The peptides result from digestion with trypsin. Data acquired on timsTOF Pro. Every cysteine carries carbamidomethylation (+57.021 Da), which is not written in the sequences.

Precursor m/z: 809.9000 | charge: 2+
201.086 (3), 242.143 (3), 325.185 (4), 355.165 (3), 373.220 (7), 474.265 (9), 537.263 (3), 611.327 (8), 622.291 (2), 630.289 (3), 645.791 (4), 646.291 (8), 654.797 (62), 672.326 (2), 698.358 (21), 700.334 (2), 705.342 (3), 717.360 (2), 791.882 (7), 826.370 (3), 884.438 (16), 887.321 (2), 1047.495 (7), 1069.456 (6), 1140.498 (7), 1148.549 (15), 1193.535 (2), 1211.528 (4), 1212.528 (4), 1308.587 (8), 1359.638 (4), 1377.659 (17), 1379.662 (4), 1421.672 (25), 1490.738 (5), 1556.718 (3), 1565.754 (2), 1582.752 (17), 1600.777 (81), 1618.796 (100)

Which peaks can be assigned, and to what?
mz,ion
373.220,y3 +PTR
474.265,y4 +T
611.327,y5 +H
698.358,y6 +S
884.438,y7 +W
1047.495,y8 +Y
1148.549,y9 +T
1377.659,y11 +TQ
1490.738,y12 +I
672.326,b11 2+
630.289,y10-NH3 2+
1359.638,y11-H2O
325.185,b3-H2O
717.360,b6-H2O
1618.796,precursor

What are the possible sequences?
QITQTYWSHTPTR
ID confidence: 0.99

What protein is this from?
Thrombospondin-1 (LOC110505508, A0A8C7SQ31, Oncorhynchus mykiss), residues 1044 to 1056; the same sequence is also encoded elsewhere (other genes: 16).

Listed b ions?
b11.